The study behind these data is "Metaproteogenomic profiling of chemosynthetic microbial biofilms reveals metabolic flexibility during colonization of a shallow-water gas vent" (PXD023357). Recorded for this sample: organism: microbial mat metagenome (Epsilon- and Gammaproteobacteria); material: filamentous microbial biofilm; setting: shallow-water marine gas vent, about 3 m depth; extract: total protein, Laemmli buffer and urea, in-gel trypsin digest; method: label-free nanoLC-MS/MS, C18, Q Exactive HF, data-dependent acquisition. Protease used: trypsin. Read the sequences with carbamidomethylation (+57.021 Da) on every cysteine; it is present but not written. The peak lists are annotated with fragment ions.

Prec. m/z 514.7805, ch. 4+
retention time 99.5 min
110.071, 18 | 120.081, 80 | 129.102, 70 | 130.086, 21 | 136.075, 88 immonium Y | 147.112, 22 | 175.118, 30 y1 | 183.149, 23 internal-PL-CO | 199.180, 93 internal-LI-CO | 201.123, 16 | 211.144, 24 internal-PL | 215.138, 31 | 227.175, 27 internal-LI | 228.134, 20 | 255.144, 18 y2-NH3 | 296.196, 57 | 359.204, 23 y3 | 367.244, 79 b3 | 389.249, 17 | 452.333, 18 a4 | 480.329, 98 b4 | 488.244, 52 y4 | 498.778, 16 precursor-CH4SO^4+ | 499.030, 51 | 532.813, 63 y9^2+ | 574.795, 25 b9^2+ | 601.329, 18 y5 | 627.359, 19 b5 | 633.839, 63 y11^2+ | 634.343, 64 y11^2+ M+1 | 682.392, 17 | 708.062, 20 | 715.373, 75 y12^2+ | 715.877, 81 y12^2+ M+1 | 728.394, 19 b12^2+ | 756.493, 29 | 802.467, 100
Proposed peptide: RPLIM[Oxidation]YSDRPPLLESPR [near certain]
Chemical formula: C91H150N26O26S
Calculated monoisotopic mass: 2055.0935 Da
Share of listed intensity explained: 64%
Bonds covered: 10 of 16
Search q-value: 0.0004
Observed mass: 2055.093 Da
Residues the ladder does not order: R1-L3, S7-D8, P10-L12, S15-P16